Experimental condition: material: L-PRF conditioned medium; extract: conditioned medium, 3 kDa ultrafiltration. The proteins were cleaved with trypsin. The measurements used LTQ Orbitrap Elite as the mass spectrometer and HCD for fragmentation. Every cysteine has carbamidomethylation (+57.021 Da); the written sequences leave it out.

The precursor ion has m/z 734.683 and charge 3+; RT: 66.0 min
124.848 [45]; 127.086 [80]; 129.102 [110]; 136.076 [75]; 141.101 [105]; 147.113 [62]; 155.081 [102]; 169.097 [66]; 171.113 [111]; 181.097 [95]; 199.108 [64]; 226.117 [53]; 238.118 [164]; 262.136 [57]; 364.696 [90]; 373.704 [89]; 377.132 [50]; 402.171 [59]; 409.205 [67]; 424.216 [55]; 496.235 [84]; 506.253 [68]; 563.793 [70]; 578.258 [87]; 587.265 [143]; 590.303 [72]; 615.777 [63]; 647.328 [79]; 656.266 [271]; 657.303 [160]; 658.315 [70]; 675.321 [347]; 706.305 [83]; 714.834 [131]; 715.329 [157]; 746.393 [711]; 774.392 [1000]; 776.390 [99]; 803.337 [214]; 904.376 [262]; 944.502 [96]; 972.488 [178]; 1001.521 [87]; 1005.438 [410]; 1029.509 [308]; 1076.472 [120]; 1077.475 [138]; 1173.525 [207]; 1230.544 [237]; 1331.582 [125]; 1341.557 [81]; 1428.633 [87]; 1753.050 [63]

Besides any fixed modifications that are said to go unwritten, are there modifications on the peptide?
No modifications to list.

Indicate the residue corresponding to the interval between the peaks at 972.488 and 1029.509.
The residue matching the gap of 57.021 is glycine (G), residue mass 57.021.

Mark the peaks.
y1 147.113; y2 262.136; y3 409.205; y4 496.235; y5 656.266; y6 803.337; y6(2+) 402.171; y7 904.376; y8 1005.438; y9 1076.472; y10 1173.525; y10(2+) 587.265; y11 1230.544; y11(2+) 615.777; y12 1331.582; y13 1428.633; y13(2+) 714.834; b6 675.321; b7 774.392; b9 972.488; b10 1029.509; b11(2+) 563.793; y1-H2O 129.102; y10-H2O(2+) 578.258; y13-NH3(2+) 706.305; b6-H2O 657.303; b10-H2O(2+) 506.253; b12-H2O(2+) 590.303; a6 647.328; a7 746.393; a10 1001.521; int. GP-CO 127.086; int. PA-CO 141.101; int. GP 155.081; int. PA 169.097; int. PT-CO 171.113; int. PT-H2O 181.097; int. PT 199.108; int. GPA 226.117; int. PTGPA 424.216; y13(2+) iso1 715.329; y9 iso1 1077.475

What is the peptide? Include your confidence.
ALRSCSVPTGPATTFCSFDK - 99%

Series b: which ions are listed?
b6, b7, b9, b10 and b11.